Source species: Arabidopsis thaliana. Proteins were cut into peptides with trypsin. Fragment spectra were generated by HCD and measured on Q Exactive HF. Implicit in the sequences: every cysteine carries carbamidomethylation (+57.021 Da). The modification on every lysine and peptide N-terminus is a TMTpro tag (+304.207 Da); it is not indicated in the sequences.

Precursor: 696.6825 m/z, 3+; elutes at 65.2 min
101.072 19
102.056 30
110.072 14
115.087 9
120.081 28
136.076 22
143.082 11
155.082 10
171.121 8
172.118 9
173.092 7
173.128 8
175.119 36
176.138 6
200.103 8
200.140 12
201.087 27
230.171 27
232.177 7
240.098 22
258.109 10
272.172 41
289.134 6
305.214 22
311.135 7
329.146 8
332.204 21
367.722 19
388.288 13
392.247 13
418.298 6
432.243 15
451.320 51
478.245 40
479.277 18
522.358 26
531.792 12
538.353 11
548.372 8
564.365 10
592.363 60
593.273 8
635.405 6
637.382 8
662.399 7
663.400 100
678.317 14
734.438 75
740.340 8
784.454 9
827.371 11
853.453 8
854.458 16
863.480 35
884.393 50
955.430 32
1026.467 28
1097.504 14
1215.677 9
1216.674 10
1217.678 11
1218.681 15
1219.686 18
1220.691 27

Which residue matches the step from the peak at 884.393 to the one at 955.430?
The two peaks differ by 71.037; this matches alanine (A), residue mass 71.037.

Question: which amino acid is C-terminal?
That is arginine (R).

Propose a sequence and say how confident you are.
SSLAAEQAAAGSFDTAMR [confident]

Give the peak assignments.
{"101.072": "imm. Q", "102.056": "imm. E", "115.087": "int AA-CO", "120.081": "imm. F", "143.082": "int AA", "155.082": "int TA-H2O", "173.092": "int TA", "175.119": "y1+", "200.103": "int QA", "201.087": "int AE", "240.098": "int EQ-H2O", "258.109": "int EQ", "289.134": "y2-NH3+", "305.214": "intact tag", "311.135": "int AEQ-H2O", "329.146": "int AEQ", "392.247": "b1+", "478.245": "y4+", "479.277": "b2+", "564.365": "a3+", "592.363": "b3+", "593.273": "y5+", "635.405": "a4+", "663.400": "b4+", "734.438": "b5+", "740.340": "y6+", "827.371": "y7+", "863.480": "b6+", "884.393": "y8+", "955.430": "y9+", "1026.467": "y10+", "1097.504": "y11+"}